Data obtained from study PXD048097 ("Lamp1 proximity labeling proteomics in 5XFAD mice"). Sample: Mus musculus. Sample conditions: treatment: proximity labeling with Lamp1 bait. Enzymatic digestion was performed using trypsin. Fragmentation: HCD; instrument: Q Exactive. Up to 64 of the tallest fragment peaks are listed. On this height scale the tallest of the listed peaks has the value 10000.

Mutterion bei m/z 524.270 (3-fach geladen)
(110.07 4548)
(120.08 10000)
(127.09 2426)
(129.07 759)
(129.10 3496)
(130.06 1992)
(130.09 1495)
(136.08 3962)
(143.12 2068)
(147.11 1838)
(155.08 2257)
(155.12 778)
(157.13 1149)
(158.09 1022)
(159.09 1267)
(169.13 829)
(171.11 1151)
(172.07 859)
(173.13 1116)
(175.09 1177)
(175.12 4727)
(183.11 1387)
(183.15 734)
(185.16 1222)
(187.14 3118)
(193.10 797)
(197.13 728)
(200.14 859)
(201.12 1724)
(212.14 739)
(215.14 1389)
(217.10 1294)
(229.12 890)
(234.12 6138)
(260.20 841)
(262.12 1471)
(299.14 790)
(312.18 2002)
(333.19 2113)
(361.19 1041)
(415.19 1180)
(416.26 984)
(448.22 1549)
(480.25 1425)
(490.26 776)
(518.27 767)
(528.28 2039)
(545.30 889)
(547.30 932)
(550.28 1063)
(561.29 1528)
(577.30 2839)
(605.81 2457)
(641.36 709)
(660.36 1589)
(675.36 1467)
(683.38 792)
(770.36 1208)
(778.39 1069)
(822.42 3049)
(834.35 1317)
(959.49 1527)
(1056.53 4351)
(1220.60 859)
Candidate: NFVGPPHFQVIC(+57.02)R, 99%
Mods: carbamidomethylation on C12
Chemical formula: C72H107N21O17S
Matched intensity: 48%
Bond coverage: 9 of 12
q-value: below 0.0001
Organism: Mus musculus
Observed mass: 1569.788 Da
Stretches of unproven order: N1-F2, V10-C12
Matched peaks:
110.07  imm. H
120.08  imm. F
127.09  int. GP-CO
155.08  int. GP
158.09  y1-NH3
175.12  y1
234.12  a2
262.12  b2
333.19  a3
361.19  b3
480.25  y7++
518.27  precursor-H2O+++
547.30  y4
577.30  y9++
605.81  y10++
675.36  y5
822.42  y6
959.49  y7
1056.53  y8